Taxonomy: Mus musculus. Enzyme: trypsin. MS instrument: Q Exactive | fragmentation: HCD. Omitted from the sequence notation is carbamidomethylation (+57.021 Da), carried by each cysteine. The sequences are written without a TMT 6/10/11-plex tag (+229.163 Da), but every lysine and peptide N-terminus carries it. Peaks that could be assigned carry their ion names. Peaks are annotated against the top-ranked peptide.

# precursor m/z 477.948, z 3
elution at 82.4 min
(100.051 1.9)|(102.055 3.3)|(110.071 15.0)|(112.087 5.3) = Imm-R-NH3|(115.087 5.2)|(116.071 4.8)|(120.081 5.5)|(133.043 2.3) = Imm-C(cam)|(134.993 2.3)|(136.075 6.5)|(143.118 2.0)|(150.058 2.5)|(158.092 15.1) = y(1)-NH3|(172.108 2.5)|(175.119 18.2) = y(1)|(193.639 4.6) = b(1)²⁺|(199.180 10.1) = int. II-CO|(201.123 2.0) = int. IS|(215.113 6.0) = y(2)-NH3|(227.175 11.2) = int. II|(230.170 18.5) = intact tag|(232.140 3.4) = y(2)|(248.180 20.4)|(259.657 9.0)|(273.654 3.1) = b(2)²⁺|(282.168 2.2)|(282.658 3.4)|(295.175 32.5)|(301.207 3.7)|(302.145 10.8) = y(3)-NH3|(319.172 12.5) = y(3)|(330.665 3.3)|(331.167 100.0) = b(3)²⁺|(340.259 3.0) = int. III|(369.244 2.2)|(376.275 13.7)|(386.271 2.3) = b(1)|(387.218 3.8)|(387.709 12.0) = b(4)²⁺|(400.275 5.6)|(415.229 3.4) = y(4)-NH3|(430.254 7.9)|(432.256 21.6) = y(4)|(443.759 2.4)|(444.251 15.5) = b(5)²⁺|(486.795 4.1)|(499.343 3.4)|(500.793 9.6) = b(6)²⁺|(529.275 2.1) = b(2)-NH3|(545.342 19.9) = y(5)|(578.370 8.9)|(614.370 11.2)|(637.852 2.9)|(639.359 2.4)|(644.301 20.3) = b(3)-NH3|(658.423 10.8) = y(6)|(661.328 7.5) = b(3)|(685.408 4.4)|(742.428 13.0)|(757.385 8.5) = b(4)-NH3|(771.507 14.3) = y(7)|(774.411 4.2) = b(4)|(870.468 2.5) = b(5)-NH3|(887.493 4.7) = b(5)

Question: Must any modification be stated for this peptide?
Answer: Nope.

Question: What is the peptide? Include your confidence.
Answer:
1. RCDIIIISGR (very strong)
Likely interfering peptide: AVVDAGITTK, 3+, precursor 478.30. Ions: 376.275 (y(1)), 400.275 (b(2)), 499.343 (b(3)), 578.370 (y(3)), 614.370 (b(4)), 685.408 (b(5)), 742.428 (b(6))